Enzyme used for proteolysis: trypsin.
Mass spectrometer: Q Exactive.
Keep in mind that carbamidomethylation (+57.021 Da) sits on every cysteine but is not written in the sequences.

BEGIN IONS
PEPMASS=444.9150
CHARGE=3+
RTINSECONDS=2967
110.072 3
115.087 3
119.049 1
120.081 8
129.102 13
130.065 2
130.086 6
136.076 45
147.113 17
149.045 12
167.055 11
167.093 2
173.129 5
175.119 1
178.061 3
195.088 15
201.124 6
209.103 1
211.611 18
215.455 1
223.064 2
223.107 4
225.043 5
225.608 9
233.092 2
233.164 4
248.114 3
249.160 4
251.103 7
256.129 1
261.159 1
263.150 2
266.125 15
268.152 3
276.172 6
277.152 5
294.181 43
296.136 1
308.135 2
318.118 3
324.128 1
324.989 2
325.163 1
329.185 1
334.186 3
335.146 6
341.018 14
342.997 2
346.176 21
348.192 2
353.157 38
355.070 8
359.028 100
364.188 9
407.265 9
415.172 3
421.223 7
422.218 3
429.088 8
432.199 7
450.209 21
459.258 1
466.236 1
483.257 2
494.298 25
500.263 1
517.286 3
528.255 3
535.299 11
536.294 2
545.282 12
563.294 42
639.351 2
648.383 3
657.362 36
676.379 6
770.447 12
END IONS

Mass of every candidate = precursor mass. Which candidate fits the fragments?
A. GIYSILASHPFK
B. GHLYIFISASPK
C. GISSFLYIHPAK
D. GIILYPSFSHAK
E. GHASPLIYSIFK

It's E: GHASPLIYSIFK.

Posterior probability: 99%
Interpreted peaks: 110.072 [immonium H]; 120.081 [immonium F]; 129.102 [y1-H2O+]; 130.086 [y1-NH3+]; 136.076 [immonium Y]; 147.113 [y1+]; 167.093 [a2+]; 173.129 [int SI-CO]; 195.088 [b2+]; 201.124 [int SI]; 209.103 [int HA]; 223.107 [int YS-CO]; 225.608 [b5++]; 233.092 [int YS-H2O]; 233.164 [int IF-CO]; 248.114 [b3-H2O+]; 251.103 [int YS]; 256.129 [int ASP]; 261.159 [int IF]; 266.125 [b3+]; 276.172 [y2-H2O+]; 277.152 [y2-NH3+]; 294.181 [y2+]; 296.136 [int HAS]; 325.163 [a4+]; 329.185 [y5++]; 335.146 [b4-H2O+]; 346.176 [int IYS-H2O]; 348.192 [int SIF]; 353.157 [b4+]; 364.188 [int IYS]; 407.265 [y3+]; 422.218 [a5+]; 432.199 [b5-H2O+]; 450.209 [b5+]; 494.298 [y4+]; 535.299 [a6+]; 545.282 [b6-H2O+]; 563.294 [b6+]; 639.351 [y5-H2O+]; 648.383 [a7+]; 657.362 [y5+]; 676.379 [b7+]; 770.447 [y6+]